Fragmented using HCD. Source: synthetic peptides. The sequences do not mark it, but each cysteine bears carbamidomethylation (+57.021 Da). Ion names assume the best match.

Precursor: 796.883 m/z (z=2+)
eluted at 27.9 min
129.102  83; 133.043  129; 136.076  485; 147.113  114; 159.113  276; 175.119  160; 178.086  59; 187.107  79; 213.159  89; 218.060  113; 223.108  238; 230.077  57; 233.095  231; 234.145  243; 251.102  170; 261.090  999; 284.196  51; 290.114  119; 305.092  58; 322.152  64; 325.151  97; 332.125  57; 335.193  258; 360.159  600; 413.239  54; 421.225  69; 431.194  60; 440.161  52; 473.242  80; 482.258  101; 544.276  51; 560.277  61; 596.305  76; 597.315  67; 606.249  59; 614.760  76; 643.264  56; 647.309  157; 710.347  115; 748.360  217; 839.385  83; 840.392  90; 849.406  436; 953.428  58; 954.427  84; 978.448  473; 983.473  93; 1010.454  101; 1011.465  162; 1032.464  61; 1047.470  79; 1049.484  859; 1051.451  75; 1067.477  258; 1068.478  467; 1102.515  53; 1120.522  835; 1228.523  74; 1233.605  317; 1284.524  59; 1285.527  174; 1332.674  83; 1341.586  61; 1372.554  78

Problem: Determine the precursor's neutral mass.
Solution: 1591.751 Da, i.e. (m/z − 1.00728) × 2.

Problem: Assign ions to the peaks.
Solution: 175.119 is y1, 560.277 is y4, 647.309 is y5, 748.360 is y6, 849.406 is y7, 978.448 is y8, 1049.484 is y9, 1120.522 is y10, 1233.605 is y11, 1332.674 is y12, 261.090 is b2, 360.159 is b3, 473.242 is b4, 544.276 is b5, 1032.464 is y9-NH3, 1102.515 is y10-H2O, 233.095 is a2, 213.159 is int(VL), 284.196 is int(VLA), 413.239 is int(EVLA)

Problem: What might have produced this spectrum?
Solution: MEVLAAETTSQQER
Est. probability: 0.99

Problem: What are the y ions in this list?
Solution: y1, y4, y5, y6, y7, y8, y9, y10, y11 and y12.